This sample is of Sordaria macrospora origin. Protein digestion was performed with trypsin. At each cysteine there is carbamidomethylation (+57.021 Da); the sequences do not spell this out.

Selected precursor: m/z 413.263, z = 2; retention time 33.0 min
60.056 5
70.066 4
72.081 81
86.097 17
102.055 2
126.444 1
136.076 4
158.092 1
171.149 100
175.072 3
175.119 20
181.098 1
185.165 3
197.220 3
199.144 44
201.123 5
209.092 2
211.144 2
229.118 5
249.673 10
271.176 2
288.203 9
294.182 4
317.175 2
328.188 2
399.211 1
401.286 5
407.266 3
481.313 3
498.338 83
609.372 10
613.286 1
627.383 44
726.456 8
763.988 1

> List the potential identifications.
VVEPLLR
Probability correct: 99%

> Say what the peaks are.
mz,ion
175.119,y1 +R
288.203,y2 +L
401.286,y3 +L
498.338,y4 +P
249.673,y4 2+
627.383,y5 +E
726.456,y6 +V
199.144,b2 +VV
328.188,b3 +E
158.092,y1-NH3
271.176,y2-NH3
481.313,y4-NH3
609.372,y5-H2O
171.149,a2
201.123,int(VE-CO)
211.144,int(PL)
229.118,int(VE)
70.066,imm. P
72.081,imm. V
86.097,imm. L/I
102.055,imm. E

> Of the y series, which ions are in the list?
y1, y2, y3, y4, y5 and y6.

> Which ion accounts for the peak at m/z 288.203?
The ion observed at m/z 288.203 is y2. It represents the last 2 residues (LR), charge 1+.